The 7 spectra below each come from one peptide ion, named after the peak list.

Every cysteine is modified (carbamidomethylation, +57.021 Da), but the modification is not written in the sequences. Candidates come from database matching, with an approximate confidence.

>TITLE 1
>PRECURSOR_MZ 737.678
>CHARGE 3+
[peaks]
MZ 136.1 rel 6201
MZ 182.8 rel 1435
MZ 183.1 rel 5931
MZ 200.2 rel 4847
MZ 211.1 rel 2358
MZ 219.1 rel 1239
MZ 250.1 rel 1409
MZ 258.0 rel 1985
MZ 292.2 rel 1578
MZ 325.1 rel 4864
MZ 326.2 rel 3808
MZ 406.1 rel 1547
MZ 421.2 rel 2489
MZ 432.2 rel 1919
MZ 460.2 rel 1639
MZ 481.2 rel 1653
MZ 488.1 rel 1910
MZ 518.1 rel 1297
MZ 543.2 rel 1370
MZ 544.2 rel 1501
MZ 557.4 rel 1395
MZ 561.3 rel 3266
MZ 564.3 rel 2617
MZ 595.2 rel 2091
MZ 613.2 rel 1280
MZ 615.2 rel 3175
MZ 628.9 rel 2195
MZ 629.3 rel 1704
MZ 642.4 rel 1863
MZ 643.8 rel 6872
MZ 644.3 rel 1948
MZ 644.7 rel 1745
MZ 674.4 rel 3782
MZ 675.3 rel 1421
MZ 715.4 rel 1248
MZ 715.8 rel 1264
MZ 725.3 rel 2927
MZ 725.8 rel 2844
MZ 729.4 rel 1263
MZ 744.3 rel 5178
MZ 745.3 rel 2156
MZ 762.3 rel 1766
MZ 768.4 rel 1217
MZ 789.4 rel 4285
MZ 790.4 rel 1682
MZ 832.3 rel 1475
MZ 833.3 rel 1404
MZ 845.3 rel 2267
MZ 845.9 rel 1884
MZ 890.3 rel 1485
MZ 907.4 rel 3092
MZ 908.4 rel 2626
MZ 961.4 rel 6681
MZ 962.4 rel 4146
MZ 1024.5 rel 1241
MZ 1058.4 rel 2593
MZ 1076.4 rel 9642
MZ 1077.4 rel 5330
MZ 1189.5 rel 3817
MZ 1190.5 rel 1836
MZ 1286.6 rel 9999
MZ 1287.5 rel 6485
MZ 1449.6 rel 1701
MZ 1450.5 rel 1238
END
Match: QVNYQEYPIDGDDIEREK 99%
Protein: Glutaredoxin (Tery_4207, Q10X15) | Species: Trichodesmium erythraeum
Peaks accounted for: 136.1: imm. Y, 200.2: a(2), 211.1: b(2)-NH3, 258.0: y(2)-H2O, 325.1: b(3)-NH3, 432.2: y(3), 481.2: y(8)++, 488.1: b(4)-NH3, 543.2: y(4)-H2O, 544.2: y(4)-NH3, 561.3: y(4), 595.2: y(10)++, 615.2: b(5)-H2O, 643.8: y(11)++, 674.4: y(5), 675.3: y(5) M+1, 725.3: y(12)++, 744.3: b(6)-H2O, 745.3: b(6)-H2O M+1, 762.3: b(6), 789.4: y(6), 790.4: y(6) M+1, 890.3: b(15)++, 907.4: b(7)-H2O, 961.4: y(8), 962.4: y(8) M+1, 1058.4: y(9)-H2O, 1076.4: y(9), 1077.4: y(9) M+1, 1189.5: y(10), 1190.5: y(10) M+1, 1286.6: y(11), 1287.5: y(11) M+1, 1449.6: y(12), 1450.5: y(12) M+1

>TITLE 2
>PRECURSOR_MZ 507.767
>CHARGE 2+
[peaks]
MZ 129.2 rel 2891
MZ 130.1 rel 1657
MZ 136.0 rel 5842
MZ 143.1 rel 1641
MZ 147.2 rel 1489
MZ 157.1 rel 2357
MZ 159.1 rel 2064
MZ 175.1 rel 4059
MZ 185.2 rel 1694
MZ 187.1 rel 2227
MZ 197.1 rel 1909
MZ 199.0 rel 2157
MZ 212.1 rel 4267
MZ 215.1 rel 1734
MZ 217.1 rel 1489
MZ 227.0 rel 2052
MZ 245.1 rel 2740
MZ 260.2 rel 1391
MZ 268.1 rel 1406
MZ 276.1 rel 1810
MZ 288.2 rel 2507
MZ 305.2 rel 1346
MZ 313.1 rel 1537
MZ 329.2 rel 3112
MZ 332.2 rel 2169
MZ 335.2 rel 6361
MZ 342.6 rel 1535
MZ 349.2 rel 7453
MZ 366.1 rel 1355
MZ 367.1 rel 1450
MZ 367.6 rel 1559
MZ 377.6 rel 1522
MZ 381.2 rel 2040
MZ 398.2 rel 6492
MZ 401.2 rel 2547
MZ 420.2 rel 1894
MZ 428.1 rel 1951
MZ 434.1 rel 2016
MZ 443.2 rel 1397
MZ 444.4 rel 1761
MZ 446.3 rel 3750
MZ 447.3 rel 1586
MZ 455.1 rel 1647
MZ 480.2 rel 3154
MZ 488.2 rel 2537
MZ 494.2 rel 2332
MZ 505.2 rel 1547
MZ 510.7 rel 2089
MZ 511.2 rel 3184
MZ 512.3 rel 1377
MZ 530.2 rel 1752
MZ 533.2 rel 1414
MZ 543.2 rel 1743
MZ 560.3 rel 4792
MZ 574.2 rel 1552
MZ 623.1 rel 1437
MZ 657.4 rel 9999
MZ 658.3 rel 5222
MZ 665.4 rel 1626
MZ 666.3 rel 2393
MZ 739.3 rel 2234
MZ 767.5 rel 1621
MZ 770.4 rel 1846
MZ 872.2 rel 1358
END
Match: EDLPNWLK 99%
Protein: Bile acid beta-glucosidase (Tery_3568, Q10YM2) | Species: Trichodesmium erythraeum
Peaks accounted for: 147.2: y(1), 159.1: imm. W, 217.1: a(2), 227.0: b(2)-H2O, 245.1: b(2), 260.2: y(2), 329.2: y(5)++, 446.3: y(3), 455.1: b(4), 560.3: y(4), 657.4: y(5), 658.3: y(5) M+1, 770.4: y(6)

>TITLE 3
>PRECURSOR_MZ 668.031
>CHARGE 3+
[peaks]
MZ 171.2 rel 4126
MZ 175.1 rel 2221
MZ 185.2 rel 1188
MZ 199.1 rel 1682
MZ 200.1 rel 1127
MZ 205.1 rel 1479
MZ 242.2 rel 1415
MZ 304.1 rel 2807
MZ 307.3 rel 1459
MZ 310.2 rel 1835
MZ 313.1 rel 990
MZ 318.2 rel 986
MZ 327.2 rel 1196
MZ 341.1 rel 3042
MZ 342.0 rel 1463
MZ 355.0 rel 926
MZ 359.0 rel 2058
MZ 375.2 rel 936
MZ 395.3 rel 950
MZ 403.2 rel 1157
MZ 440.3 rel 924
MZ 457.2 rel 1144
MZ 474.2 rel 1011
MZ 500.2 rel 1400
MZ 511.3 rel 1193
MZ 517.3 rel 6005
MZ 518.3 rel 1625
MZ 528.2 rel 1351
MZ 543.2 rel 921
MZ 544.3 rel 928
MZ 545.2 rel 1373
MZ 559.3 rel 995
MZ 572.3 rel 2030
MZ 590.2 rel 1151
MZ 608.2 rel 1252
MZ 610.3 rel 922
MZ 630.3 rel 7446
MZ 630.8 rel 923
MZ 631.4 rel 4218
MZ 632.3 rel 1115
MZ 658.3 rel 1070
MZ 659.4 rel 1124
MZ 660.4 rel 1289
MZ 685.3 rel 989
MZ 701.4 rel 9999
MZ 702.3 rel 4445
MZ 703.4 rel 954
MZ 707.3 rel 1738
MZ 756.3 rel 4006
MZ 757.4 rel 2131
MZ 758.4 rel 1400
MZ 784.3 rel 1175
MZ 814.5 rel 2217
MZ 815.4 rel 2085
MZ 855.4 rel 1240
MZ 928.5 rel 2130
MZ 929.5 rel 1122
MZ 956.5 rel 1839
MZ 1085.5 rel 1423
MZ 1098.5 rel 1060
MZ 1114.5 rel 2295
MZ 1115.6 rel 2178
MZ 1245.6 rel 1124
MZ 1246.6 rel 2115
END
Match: FGVIGLAVMGENLALNVER 99%
Protein: 6-phosphogluconate dehydrogenase, decarboxylating (Tery_1834, Q114I4) | Species: Trichodesmium erythraeum
Peaks accounted for: 175.1: y(1), 205.1: b(2), 304.1: y(2) or b(3), 403.2: y(3), 474.2: b(5), 500.2: y(4)-NH3, 517.3: y(4), 518.3: y(4) M+1, 559.3: a(6), 630.3: y(5), 658.3: b(7), 701.4: y(6), 702.3: y(6) M+1, 814.5: y(7), 928.5: y(8), 929.5: y(8) M+1, 1114.5: y(10), 1245.6: y(11)

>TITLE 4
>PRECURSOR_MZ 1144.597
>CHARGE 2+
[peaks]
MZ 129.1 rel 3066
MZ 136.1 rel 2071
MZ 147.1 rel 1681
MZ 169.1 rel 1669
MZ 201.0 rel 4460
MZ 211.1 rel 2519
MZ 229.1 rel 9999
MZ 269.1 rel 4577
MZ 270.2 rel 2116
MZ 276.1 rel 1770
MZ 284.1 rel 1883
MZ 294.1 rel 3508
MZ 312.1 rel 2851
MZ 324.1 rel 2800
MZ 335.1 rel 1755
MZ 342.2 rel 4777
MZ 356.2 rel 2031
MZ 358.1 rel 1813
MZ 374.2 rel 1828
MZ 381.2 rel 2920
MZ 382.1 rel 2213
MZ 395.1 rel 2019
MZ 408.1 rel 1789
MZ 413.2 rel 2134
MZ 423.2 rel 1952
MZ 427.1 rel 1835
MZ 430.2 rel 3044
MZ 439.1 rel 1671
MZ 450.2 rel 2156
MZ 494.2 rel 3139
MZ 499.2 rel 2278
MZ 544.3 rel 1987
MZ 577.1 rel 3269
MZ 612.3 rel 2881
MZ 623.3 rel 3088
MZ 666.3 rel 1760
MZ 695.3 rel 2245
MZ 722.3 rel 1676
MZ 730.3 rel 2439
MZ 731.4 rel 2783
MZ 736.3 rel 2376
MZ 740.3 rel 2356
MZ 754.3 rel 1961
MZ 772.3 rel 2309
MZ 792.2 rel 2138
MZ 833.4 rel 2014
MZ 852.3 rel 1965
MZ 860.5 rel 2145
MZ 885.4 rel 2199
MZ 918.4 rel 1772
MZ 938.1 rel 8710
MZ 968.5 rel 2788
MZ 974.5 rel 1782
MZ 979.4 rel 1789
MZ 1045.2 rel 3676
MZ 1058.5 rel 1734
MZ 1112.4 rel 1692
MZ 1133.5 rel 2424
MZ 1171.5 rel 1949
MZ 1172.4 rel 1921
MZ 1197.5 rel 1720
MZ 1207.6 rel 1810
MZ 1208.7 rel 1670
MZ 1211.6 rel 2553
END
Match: EVIVGSPVHYDIQDLELSFK 99%
Protein: Glycine amidinotransferase (Tery_3130, Q10ZR4) | Species: Trichodesmium erythraeum
Peaks accounted for: 129.1: y(1)-H2O, 136.1: imm. Y, 147.1: y(1), 201.0: a(2), 211.1: b(2)-H2O, 229.1: b(2), 276.1: y(2)-H2O, 294.1: y(2), 324.1: b(3)-H2O, 342.2: b(3), 381.2: y(3), 413.2: a(4), 423.2: b(4)-H2O, 494.2: y(4), 623.3: y(5), 736.3: y(6), 754.3: y(12)++, 833.4: y(7)-H2O or b(15)++, 918.4: b(9), 979.4: y(8), 1207.6: y(10), 1208.7: y(10) M+1

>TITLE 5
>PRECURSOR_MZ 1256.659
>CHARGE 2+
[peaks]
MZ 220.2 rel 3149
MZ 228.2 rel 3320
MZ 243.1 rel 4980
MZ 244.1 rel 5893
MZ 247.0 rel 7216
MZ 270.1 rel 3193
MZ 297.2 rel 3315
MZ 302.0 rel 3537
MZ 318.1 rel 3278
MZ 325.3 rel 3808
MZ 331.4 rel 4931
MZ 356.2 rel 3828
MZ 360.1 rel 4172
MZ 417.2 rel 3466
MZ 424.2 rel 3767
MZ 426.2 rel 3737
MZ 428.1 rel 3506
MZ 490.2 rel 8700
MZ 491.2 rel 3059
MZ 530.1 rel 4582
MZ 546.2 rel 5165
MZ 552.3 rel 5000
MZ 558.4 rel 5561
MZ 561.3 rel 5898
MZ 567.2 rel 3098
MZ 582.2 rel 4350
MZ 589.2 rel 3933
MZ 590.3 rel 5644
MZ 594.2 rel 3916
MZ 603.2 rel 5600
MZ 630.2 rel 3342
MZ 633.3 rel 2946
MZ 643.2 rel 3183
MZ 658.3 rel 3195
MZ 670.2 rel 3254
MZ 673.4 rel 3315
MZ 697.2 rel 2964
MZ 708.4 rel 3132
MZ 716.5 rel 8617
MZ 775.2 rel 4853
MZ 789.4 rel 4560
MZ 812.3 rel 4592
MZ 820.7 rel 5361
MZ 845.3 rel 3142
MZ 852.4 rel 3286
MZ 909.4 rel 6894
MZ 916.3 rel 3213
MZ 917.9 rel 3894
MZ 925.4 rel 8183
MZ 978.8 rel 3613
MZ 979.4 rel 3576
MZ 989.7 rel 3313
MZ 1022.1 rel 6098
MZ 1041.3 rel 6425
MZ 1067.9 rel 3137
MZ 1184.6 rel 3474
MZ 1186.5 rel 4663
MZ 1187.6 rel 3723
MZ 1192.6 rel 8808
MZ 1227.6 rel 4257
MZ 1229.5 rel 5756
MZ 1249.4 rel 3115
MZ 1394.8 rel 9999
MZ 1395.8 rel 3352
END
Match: GDAVM(+15.99)VLSVDDPLPEEILTEILK 90%
Protein: D-3-phosphoglycerate dehydrogenase (Tery_4196, Q10X24) | Species: Trichodesmium erythraeum
Peaks accounted for: 244.1: b(3), 490.2: b(5), 491.2: b(5) M+1, 589.2: b(6), 603.2: y(5), 716.5: y(6), 789.4: b(8), 1184.6: y(10), 1394.8: y(12), 1395.8: y(12) M+1

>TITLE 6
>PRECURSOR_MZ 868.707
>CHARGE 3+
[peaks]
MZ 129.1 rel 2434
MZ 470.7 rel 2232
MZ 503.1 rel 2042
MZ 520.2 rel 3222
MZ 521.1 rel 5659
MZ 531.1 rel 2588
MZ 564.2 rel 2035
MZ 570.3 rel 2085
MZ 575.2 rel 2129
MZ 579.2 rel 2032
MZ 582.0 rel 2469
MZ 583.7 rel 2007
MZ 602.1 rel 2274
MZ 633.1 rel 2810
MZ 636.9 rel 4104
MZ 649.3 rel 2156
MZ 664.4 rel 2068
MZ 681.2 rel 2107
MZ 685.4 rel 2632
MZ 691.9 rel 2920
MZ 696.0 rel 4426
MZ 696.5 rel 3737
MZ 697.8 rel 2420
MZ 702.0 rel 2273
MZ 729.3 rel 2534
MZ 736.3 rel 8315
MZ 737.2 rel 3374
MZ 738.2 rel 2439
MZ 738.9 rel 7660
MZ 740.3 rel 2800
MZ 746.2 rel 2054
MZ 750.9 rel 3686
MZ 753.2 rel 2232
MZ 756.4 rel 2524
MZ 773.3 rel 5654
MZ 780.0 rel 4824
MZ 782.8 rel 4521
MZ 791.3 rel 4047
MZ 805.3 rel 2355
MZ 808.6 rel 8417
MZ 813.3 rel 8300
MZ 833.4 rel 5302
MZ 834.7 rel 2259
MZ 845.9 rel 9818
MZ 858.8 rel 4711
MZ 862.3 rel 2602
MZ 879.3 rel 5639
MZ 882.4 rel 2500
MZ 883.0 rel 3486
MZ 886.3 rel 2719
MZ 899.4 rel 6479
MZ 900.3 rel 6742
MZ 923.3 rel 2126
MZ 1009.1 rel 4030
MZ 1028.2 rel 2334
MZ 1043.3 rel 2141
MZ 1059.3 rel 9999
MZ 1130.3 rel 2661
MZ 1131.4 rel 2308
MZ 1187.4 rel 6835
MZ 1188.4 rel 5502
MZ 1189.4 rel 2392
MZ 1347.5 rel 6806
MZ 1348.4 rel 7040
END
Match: DKLNQTGNCILCGACYSECNAR 90%
Protein: Fumarate reductase iron-sulfur subunit (Tery_3726, Q10Y92) | Species: Trichodesmium erythraeum
Peaks accounted for: 503.1: y(4)-NH3, 520.2: y(4), 649.3: y(5), 736.3: y(6), 737.2: y(6) M+1, 740.3: b(7)-NH3, 773.3: b(14)++, 882.4: y(7)-NH3, 899.4: y(7), 1043.3: b(18)++, 1059.3: y(8), 1130.3: y(9), 1131.4: y(9) M+1, 1187.4: y(10), 1188.4: y(10) M+1, 1347.5: y(11), 1348.4: y(11) M+1

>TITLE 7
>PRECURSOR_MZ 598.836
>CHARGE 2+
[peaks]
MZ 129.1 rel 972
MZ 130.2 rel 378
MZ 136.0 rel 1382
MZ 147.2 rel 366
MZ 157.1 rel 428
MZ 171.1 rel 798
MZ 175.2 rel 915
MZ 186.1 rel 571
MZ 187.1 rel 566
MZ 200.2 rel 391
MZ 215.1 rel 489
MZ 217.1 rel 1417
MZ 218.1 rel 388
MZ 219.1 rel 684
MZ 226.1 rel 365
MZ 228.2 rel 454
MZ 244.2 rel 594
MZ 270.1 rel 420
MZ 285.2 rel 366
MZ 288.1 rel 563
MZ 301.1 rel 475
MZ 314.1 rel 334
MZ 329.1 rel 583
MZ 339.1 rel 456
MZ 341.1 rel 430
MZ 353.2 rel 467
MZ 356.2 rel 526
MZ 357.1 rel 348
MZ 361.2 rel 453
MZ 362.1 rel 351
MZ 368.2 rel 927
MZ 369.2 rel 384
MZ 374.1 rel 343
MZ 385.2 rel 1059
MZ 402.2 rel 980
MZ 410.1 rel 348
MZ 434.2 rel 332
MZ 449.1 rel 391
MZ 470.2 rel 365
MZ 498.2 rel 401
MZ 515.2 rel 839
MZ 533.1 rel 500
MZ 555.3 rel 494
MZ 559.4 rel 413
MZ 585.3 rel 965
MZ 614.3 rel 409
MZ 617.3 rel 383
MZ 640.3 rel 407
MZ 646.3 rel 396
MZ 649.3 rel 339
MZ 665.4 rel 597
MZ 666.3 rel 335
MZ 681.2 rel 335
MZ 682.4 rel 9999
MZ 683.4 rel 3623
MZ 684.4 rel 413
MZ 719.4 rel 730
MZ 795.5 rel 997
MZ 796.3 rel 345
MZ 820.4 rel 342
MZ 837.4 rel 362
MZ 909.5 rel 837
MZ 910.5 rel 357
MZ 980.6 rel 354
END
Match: TDANLPSLPIR 99%
Protein: von Willebrand factor, type A (Tery_3147, Q10ZP7) | Species: Trichodesmium erythraeum
Peaks accounted for: 157.1: y(1)-H2O, 175.2: y(1), 217.1: b(2), 288.1: b(3), 368.2: y(3)-NH3, 374.1: a(4), 385.2: y(3), 402.2: b(4), 498.2: b(5)-NH3, 515.2: b(5), 585.3: y(5), 665.4: y(6)-NH3, 666.3: y(6)-NH3 M+1, 681.2: b(7)-H2O, 682.4: y(6), 683.4: y(6) M+1, 795.5: y(7), 796.3: y(7) M+1, 909.5: y(8), 910.5: y(8) M+1, 980.6: y(9)

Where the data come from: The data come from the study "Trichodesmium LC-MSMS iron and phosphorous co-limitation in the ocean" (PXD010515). The sample was taken from Trichodesmium erythraeum IMS101. Experimental condition: strain: IMS101. Protease for the digest: trypsin. Measured on Orbitrap Fusion. Fragments were measured at unit resolution, so match them within 0.5 m/z.